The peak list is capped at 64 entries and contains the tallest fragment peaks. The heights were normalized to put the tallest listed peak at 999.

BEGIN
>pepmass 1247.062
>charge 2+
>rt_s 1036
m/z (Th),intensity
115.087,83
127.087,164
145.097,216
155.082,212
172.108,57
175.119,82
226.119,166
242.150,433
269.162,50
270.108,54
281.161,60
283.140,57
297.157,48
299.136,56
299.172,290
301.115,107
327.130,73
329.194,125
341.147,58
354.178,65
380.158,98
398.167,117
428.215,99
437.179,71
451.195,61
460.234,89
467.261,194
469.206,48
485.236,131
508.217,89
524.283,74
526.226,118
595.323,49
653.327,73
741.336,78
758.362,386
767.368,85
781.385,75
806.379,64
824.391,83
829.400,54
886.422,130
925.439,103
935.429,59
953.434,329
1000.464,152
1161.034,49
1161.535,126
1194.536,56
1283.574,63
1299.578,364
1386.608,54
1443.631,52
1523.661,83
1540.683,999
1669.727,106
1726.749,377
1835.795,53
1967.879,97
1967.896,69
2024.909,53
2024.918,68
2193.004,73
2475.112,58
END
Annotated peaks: {"175.119": "y1", "329.194": "y3", "460.234": "y4", "758.362": "y7", "829.400": "y8", "886.422": "y9", "1000.464": "y10", "1299.578": "y13", "1386.608": "y14", "1443.631": "y15", "1540.683": "y16", "1669.727": "y17", "1726.749": "y18", "1967.896": "y20", "2024.909": "y21", "2193.004": "y23", "1161.034": "y25++", "301.115": "b4", "398.167": "b5", "469.206": "b6", "526.226": "b7", "767.368": "b9", "824.391": "b10", "953.434": "b11", "1194.536": "b14", "741.336": "y7-NH3", "1523.661": "y16-NH3", "380.158": "b5-H2O", "451.195": "b6-H2O", "508.217": "b7-H2O", "806.379": "b10-H2O", "935.429": "b11-H2O", "925.439": "a11", "127.087": "int GP-CO", "155.082": "int GP", "226.119": "int AGP", "242.150": "int P[Oxidation]K", "283.140": "int GPAG", "297.157": "int AGPA", "299.136": "int P[Oxidation]GQ", "299.172": "int GP[Oxidation]K", "341.147": "int DAGP", "428.215": "int P[Oxidation]KGE", "467.261": "int PAGP[Oxidation]K", "524.283": "int PAGP[Oxidation]KG", "1161.535": "y25++ isotope"}
Proposed peptide: GDAGPAGP[Oxidation]KGEPGSP[Oxidation]GENGAP[Oxidation]GQMGPR, probability 0.75
Precursor neutral mass: 2492.109 Da

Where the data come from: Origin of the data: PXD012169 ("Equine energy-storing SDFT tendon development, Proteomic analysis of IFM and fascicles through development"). Sample source (organism): Equus caballus. Experimental condition: material: superficial digital flexor tendon fascicles; time: 1-2 years. Enzymatic digestion was performed using trypsin. Source instrument: Q Exactive.